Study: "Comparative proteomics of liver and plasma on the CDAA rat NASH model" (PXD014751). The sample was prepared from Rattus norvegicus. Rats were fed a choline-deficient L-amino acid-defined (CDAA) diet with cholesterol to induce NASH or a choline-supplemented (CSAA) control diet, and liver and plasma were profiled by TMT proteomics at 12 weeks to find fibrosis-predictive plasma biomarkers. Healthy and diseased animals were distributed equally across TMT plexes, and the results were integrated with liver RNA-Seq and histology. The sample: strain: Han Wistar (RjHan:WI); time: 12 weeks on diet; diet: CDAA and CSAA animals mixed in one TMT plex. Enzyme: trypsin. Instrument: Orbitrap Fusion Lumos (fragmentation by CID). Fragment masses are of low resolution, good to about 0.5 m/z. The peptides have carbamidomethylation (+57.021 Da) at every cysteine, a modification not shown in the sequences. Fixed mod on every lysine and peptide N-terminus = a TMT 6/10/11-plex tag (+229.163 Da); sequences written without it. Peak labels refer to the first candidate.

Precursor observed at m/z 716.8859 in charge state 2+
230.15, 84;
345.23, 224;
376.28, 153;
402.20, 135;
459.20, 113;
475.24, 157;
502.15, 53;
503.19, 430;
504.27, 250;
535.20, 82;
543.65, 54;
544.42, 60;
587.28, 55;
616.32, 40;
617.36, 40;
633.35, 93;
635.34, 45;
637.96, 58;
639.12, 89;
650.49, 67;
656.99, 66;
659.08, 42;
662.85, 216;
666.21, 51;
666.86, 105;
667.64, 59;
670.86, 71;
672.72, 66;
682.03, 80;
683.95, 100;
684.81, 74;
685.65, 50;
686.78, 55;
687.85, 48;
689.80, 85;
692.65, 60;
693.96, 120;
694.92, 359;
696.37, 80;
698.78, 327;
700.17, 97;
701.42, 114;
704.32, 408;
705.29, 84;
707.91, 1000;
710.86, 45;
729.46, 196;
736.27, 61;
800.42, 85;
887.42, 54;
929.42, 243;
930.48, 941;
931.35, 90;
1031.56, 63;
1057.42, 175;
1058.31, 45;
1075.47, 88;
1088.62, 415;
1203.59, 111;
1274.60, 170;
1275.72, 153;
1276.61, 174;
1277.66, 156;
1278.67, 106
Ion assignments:
376.28 → y1
633.35 → y3
704.32 → y4
930.48 → y6
1031.56 → y7
1088.62 → y8
345.23 → b1
402.20 → b2
503.19 → b3
729.46 → b5
800.42 → b6
929.42 → b7
1057.42 → b8
616.32 → y3-17
475.24 → a3
707.91 → precursor-18^2
705.29 → y4 M+1
931.35 → y6 M+1
1058.31 → b8 M+1
Sequence: DGTPEAEQK (99%)
Mass error: -2.7 ppm
Cleavages seen: 7 of 8
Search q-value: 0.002
Measured neutral mass: 1431.757 Da
Peptide ends: one end was not made by the enzyme